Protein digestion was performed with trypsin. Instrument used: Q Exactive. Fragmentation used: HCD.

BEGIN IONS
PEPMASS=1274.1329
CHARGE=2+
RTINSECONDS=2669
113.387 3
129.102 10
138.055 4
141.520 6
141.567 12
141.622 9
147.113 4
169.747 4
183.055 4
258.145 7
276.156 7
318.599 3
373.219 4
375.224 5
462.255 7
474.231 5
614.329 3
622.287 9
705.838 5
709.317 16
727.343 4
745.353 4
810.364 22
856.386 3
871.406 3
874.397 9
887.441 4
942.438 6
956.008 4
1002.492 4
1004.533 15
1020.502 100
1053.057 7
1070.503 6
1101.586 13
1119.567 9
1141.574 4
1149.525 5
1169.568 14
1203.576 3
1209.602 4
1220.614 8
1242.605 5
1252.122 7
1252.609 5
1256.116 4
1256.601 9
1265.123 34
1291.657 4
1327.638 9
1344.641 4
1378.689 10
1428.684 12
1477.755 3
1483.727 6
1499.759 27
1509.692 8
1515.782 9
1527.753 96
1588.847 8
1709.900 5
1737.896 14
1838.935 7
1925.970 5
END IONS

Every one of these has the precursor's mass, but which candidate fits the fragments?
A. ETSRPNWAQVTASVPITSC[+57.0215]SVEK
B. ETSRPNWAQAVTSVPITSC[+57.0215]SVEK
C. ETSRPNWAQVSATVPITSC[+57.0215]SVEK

Choose C, ETSRPNWAQVSATVPITSC[+57.0215]SVEK. The matched b and y ions number 22 for A, 20 for B and 26 for C.

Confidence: 99%
Peak assignments:
129.102,y1-H2O
147.113,y1
258.145,y2-H2O
276.156,y2
375.224,y3
462.255,y4
474.231,b4
622.287,y5
705.838,b13-H2O²⁺
709.317,y6
810.364,y7
871.406,b7
942.438,b8
1002.492,y9-H2O
1020.502,y9
1070.503,b9
1119.567,y10
1141.574,a10
1169.568,b10
1209.602,y22²⁺
1220.614,y11
1256.601,b11
1265.123,precursor-H2O²⁺
1291.657,y12
1327.638,b12
1378.689,y13
1428.684,b13
1477.755,y14
1499.759,a14
1527.753,b14
1709.900,a16
1737.896,b16
1838.935,b17
1925.970,b18